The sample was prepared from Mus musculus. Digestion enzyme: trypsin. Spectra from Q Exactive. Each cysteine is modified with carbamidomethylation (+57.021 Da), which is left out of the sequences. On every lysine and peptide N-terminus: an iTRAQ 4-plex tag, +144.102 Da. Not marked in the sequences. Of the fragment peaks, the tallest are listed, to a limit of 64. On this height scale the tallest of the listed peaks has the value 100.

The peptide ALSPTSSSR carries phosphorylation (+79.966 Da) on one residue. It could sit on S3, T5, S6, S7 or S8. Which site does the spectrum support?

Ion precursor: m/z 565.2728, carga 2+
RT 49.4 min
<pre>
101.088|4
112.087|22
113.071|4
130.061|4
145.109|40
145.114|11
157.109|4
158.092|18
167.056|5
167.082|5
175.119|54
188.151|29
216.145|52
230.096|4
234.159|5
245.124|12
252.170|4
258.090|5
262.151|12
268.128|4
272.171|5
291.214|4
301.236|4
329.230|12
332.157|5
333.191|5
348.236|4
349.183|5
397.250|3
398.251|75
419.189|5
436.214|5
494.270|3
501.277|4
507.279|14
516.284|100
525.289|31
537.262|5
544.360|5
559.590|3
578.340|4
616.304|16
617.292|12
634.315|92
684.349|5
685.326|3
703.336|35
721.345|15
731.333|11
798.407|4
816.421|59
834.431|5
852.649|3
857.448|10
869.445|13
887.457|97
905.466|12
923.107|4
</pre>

The modified residue is S3: ALS(ph)PTSSSR. The ions y5 at 537.262 and y6 at 634.315 fit S3 and not T5. Checked against y4 at 436.214, y5 at 537.262 and y6 at 634.315: S3 fits, no fit for S6. The assignment to S3 agrees with y3 at 349.183, y5 at 537.262 and y6 at 634.315, while the assignment to S7 does not.

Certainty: confident, 99%
Explained peaks:
112.09  imm. R-NH3
145.11  tag ion
157.11  y1-H2O
158.09  y1-NH3
175.12  y1
188.15  a1
216.15  b1
245.12  y2-NH3
262.15  y2
301.24  a2
329.23  b2
332.16  y3-NH3
349.18  y3
398.25  b3-H3PO4
419.19  y4-NH3
436.21  y4
516.28  p-H3PO4++
537.26  y5
616.30  y6-H2O
617.29  y6-NH3
634.32  y6
703.34  y7-H3PO4
816.42  y8-H3PO4
857.45  b8-H3PO4